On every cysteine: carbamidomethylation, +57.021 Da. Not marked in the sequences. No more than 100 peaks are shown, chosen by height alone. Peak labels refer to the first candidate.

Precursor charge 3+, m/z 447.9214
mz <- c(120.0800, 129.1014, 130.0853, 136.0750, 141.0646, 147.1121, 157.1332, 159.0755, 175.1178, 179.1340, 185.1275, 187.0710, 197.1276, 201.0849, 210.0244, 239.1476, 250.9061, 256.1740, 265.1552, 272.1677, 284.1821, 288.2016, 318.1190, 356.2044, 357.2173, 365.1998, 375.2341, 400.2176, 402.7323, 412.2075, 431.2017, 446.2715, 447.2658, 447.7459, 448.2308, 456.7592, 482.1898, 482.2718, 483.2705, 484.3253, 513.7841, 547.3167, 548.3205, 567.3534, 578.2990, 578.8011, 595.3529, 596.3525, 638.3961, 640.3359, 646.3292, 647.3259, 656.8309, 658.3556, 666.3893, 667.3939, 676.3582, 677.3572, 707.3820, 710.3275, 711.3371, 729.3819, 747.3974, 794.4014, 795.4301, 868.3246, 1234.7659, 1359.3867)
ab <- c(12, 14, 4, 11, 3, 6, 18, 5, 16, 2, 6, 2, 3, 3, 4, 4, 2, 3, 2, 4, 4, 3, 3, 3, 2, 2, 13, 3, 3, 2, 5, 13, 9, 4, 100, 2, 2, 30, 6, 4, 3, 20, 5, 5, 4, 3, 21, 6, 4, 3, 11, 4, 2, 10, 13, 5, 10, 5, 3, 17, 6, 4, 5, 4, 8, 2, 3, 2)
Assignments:
482.2718: b4
595.3529: b5
547.3167: y5
157.1332: int IA-CO
175.1178: y1
666.3893: b6
446.2715: y4
375.2341: y3
120.0800: b2-NH3++
676.3582: y6
795.4301: b7
596.3525: b5 13C
185.1275: int IA
483.2705: b4 13C
747.3974: y7
677.3572: y6 13C
667.3939: b6 13C
548.3205: y5 13C
159.0755: int AS
729.3819: y7-H2O
638.3961: a6
239.1476: b2-NH3
256.1740: b2
141.0646: int AS-H2O
288.2016: y2
201.0849: int AE
365.1998: y7-H2O++
265.1552: y5-H2O++
Ranking:
1. VRPEIAETASLR	confident
Mods: none
Monoisotopic mass: 1340.7412 Da
Precursor error: +0.9 ppm
Explained intensity: 47%
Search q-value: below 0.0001
Source protein: E3 ubiquitin-protein ligase etc-1 (etc-1, O17736)
Protein positions: 268-279
Organism: Caenorhabditis elegans
Precursor neutral mass: 1340.742 Da
Stretches of unproven order: V1-R2, P3-E4

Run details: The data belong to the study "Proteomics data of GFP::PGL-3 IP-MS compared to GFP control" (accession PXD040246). Organism of origin: Caenorhabditis elegans. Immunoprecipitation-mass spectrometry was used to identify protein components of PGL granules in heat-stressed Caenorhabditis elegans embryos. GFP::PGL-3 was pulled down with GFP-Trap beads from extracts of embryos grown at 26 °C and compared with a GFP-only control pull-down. Peptides were produced with trypsin as the protease. How were the spectra acquired? On Orbitrap Exploris 480, using HCD.